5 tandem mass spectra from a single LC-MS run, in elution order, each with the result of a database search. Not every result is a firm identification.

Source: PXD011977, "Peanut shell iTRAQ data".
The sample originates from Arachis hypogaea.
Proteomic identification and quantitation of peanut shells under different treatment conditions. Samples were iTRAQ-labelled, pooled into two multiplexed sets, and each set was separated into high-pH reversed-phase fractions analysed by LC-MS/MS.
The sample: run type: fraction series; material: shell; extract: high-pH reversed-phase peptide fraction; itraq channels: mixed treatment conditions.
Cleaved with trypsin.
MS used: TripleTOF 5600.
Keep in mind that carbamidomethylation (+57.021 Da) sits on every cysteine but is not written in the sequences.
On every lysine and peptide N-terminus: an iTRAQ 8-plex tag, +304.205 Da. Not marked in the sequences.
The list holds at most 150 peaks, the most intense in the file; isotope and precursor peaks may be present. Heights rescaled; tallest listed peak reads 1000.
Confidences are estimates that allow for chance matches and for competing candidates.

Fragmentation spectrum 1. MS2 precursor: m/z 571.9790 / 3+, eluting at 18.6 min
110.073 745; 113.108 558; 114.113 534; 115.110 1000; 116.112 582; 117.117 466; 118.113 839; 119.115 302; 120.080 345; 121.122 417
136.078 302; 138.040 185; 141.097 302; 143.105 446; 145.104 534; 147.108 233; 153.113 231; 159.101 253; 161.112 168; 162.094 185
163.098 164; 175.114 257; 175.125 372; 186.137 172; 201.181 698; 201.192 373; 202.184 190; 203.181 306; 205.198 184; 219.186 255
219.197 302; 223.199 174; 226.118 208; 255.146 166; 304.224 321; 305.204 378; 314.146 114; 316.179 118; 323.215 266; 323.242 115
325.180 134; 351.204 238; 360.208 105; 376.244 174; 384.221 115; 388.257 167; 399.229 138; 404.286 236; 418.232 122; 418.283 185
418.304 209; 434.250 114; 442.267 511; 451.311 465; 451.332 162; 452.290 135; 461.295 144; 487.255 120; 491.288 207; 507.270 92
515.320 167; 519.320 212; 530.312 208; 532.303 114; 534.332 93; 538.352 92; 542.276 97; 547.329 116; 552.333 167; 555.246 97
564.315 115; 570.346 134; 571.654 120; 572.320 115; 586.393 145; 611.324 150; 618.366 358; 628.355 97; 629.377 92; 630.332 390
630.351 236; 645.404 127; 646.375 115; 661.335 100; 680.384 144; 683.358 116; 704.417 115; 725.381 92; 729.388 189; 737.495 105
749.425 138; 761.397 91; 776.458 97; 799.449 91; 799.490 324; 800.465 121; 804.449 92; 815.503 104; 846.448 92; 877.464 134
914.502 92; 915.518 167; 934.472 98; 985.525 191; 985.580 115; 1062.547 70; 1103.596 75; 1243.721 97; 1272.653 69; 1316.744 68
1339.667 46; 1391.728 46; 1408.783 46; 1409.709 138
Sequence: HMGVAN(deam)GIVNAIGR - probable
Calculated monoisotopic mass: 1712.9299 Da
Fragment assignments: [(530.312, "y(5)"), (629.377, "y(6)"), (799.490, "y(8)"), (914.502, "y(9)"), (985.525, "y(10)"), (1272.653, "y(13)"), (442.267, "b(1)"), (630.332, "b(3)"), (729.388, "b(4)"), (399.229, "y(4)-NH3"), (761.397, "b(13)-H2O^2+"), (110.073, "imm H"), (113.108, "reporter"), (114.113, "reporter"), (115.110, "reporter"), (116.112, "reporter"), (117.117, "reporter"), (118.113, "reporter"), (119.115, "reporter"), (121.122, "reporter")]

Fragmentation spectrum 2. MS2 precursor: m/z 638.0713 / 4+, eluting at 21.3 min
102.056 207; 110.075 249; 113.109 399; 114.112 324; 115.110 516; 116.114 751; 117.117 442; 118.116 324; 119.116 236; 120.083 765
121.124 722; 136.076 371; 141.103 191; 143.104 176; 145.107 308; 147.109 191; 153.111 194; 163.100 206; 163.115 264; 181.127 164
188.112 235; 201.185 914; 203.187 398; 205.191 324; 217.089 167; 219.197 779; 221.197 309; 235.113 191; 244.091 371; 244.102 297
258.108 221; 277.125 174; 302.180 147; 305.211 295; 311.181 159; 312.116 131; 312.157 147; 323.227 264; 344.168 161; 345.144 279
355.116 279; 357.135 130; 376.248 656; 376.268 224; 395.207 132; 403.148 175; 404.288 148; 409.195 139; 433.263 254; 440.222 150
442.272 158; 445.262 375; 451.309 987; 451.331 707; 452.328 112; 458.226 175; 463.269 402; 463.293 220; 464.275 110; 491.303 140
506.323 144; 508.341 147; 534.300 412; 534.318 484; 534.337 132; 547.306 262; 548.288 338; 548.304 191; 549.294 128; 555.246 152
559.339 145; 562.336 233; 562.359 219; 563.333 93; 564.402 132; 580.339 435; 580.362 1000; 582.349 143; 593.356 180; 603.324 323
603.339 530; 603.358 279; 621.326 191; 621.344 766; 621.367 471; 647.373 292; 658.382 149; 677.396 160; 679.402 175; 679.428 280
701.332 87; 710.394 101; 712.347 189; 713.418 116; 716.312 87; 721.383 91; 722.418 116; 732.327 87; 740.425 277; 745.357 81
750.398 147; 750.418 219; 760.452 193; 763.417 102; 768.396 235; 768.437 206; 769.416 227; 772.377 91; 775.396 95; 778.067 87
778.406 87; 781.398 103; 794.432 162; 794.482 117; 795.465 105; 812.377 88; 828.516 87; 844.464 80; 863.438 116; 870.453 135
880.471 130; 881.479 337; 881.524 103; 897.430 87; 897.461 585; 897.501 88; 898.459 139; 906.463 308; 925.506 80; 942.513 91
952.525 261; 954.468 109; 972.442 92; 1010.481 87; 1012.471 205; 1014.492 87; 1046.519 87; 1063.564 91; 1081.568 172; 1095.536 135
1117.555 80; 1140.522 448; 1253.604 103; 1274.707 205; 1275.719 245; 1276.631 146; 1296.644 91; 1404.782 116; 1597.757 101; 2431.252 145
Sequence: ASASFEN(deam)QLSQEASDVEK - possible; or ASASFENQLSQEASDVEK isolated at M+1 - unlikely
Fragment assignments for the leading candidate: [(451.309, "y(1)"), (580.362, "y(2)"), (679.428, "y(3)"), (881.479, "y(5)"), (952.525, "y(6)"), (1081.568, "y(7)"), (1296.644, "y(9)"), (769.416, "y(11)^2+"), (376.248, "b(1)"), (534.318, "b(3)"), (621.344, "b(4)"), (897.461, "b(6)"), (1012.471, "b(7)"), (1597.757, "b(12)"), (562.359, "y(2)-H2O"), (1063.564, "y(7)-H2O"), (445.262, "b(2)-H2O"), (603.339, "b(4)-H2O"), (750.418, "b(5)-H2O"), (506.323, "a(3)"), (593.356, "a(4)"), (403.148, "EASD internal"), (458.226, "LSQE internal"), (102.056, "imm E"), (305.211, "tag ion"), (113.109, "reporter"), (114.112, "reporter"), (115.110, "reporter"), (116.114, "reporter"), (117.117, "reporter"), (118.116, "reporter"), (119.116, "reporter"), (898.459, "b(6) 13C")]

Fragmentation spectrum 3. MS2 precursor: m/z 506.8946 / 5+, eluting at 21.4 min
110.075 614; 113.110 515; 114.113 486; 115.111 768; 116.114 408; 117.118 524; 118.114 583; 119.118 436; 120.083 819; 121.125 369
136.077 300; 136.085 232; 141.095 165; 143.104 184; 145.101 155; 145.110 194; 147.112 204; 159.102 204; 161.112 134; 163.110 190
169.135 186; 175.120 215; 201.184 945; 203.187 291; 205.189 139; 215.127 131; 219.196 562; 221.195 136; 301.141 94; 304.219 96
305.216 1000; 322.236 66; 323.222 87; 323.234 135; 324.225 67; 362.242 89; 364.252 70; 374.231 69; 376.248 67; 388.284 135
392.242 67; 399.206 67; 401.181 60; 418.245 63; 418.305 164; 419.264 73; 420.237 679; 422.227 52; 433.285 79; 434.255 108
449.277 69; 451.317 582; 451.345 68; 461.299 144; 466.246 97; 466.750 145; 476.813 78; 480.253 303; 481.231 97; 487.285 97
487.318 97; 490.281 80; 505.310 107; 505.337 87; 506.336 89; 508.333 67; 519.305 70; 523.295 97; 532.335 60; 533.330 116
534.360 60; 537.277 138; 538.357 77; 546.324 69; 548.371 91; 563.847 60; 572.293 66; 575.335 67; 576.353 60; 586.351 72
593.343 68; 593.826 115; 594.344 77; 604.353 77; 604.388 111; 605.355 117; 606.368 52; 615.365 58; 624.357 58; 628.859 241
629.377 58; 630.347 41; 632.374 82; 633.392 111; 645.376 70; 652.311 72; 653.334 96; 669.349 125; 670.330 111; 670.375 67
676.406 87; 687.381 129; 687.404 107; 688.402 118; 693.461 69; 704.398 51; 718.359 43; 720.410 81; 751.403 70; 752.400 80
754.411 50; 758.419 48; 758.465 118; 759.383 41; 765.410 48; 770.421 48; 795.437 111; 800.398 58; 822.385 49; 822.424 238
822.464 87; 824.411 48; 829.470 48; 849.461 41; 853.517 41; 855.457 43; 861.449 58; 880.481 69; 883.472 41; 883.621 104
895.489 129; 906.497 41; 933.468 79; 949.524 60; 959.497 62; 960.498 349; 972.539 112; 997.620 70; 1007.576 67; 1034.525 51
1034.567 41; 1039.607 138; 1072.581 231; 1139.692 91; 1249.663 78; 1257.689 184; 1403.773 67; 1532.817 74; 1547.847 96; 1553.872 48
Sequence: DIAM(ox)AHILAFENKK isolated at M+1 - confident
Calculated monoisotopic mass: 2528.4553 Da
Fragment assignments: [(451.317, "y(1)"), (883.621, "y(2)"), (376.248, "y(4)^3+"), (420.237, "b(1)"), (533.330, "b(2)"), (604.353, "b(3)"), (751.403, "b(4)"), (822.424, "b(5)"), (959.497, "b(6)"), (480.253, "b(6)^2+"), (1072.581, "b(7)"), (593.343, "b(8)^2+"), (628.859, "b(9)^2+"), (1403.773, "b(10)"), (1532.817, "b(11)"), (586.351, "b(3)-H2O"), (687.404, "b(4)-CH4SO"), (392.242, "a(1)"), (110.075, "imm H"), (305.216, "tag ion"), (113.110, "reporter"), (114.113, "reporter"), (115.111, "reporter"), (116.114, "reporter"), (117.118, "reporter"), (118.114, "reporter"), (119.118, "reporter"), (605.355, "b(3) 13C"), (688.402, "b(4)-CH4SO 13C"), (752.400, "b(4) 13C"), (960.498, "b(6) 13C")]

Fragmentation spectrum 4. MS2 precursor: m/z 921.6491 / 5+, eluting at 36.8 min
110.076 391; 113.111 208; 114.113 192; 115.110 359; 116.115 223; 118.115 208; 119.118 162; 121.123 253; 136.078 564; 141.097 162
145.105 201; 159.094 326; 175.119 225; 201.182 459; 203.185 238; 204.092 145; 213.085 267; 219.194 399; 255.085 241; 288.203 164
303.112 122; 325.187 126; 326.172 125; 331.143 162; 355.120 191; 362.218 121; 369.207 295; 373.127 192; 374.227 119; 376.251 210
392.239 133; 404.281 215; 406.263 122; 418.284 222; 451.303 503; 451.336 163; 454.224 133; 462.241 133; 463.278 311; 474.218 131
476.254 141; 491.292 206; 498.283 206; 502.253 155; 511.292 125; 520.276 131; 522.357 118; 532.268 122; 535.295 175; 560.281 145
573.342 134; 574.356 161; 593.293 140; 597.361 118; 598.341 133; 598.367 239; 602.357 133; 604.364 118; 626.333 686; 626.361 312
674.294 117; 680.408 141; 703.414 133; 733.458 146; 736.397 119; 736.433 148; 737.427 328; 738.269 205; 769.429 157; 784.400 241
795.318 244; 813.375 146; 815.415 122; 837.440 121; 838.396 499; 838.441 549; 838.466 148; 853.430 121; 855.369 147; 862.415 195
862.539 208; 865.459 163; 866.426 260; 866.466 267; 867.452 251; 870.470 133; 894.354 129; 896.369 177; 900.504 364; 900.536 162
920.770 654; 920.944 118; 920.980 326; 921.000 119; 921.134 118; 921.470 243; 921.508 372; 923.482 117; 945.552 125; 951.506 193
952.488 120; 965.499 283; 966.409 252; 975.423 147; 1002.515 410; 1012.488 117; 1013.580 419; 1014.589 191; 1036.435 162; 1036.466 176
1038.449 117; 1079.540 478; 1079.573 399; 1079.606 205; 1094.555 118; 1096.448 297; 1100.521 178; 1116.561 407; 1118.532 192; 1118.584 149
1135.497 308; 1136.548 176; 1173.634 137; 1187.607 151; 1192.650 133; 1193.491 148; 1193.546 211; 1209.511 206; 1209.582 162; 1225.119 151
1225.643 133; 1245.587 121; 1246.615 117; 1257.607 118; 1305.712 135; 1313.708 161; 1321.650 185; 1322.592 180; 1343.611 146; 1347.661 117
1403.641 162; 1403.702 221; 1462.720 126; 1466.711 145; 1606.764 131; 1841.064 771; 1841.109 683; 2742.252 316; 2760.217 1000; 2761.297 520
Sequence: SAYPDIQIISNCDASSQPLNHPADLYDYHLYTNAK isolated at M+1 - likely; or SAYPDIQIISN(deam)CDASSQPLNHPADLYDYHLYTNAK - unlikely
Fragment assignments for the leading candidate: [(522.357, "y(2)"), (737.427, "y(4)"), (900.504, "y(5)"), (1013.580, "y(6)"), (1313.708, "y(8)"), (1225.119, "y(18)^2+"), (392.239, "b(1)"), (463.278, "b(2)"), (626.333, "b(3)"), (838.441, "b(5)"), (951.506, "b(6)"), (1079.573, "b(7)"), (1192.650, "b(8)"), (1305.712, "b(9)"), (498.283, "y(6)-H2O^2+"), (598.341, "a(3)"), (136.078, "imm Y"), (113.111, "reporter"), (114.113, "reporter"), (115.110, "reporter"), (116.115, "reporter"), (118.115, "reporter"), (119.118, "reporter"), (1014.589, "y(6) 13C")]

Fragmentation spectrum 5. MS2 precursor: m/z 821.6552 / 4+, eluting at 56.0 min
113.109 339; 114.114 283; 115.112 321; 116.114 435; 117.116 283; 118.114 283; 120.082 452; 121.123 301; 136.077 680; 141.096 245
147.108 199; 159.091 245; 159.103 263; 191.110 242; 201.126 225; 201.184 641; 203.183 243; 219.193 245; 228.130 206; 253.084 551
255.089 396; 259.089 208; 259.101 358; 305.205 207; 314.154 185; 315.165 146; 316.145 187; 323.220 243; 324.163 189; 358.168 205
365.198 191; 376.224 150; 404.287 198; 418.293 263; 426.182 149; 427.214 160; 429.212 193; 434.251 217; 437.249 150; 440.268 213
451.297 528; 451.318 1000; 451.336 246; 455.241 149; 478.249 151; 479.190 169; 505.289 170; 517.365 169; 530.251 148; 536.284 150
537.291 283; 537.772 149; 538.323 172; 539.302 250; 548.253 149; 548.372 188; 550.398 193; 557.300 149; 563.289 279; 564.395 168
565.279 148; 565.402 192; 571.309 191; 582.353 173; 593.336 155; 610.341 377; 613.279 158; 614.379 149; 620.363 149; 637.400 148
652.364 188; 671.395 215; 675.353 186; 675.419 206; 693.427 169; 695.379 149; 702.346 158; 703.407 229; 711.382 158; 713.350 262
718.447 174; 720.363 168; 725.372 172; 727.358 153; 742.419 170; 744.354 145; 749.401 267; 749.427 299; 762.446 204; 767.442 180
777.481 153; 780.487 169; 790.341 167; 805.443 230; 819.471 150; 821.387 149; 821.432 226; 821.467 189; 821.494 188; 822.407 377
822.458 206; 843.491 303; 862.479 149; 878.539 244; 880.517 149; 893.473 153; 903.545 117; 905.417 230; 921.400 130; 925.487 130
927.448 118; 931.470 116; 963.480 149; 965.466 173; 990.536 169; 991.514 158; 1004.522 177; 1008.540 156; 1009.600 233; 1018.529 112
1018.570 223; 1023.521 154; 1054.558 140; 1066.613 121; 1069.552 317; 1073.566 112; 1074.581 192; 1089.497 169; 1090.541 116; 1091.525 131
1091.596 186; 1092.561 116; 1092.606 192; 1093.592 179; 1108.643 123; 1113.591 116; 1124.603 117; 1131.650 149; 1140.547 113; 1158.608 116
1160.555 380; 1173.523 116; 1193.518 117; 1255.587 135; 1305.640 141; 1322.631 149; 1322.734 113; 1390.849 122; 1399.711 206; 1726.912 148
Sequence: EEYFSEALYTFDIGQNDITAGYK isolated at M+1 - likely; or EEYFSEALYTFDIGQN(deam)DITAGYK - unlikely
Fragment assignments for the leading candidate: [(451.318, "y(1)"), (614.379, "y(2)"), (671.395, "y(3)"), (843.491, "y(5)"), (593.336, "y(8)^2+"), (742.419, "y(11)^2+"), (434.251, "b(1)"), (563.289, "b(2)"), (1089.497, "b(6)"), (1160.555, "b(7)"), (1054.558, "y(7)-NH3"), (1255.587, "b(8)-H2O"), (136.077, "imm Y"), (113.109, "reporter"), (114.114, "reporter"), (115.112, "reporter"), (116.114, "reporter"), (117.116, "reporter"), (118.114, "reporter")]